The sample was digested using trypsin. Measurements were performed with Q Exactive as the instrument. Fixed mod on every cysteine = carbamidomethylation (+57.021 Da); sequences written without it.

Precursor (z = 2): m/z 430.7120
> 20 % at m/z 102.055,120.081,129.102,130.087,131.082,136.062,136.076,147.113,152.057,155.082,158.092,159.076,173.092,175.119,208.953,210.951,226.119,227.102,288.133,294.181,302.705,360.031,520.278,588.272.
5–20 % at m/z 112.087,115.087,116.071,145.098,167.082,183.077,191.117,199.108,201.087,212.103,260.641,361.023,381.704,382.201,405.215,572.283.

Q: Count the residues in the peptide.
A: 8 residues in total.

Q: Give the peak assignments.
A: 102.055 [imm E], 120.081 [imm F], 129.102 [y1-H2O], 130.087 [y1-NH3], 147.113 [y1], 155.082 [a2], 183.077 [b2], 226.119 [a3], 260.641 [y4(2+)], 294.181 [y2], 405.215 [y3-H2O], 520.278 [y4]

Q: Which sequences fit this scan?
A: (pyro)-QAASPEFK, near certain

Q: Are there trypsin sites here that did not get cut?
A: Missed sites: 0.

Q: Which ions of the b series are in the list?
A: b2.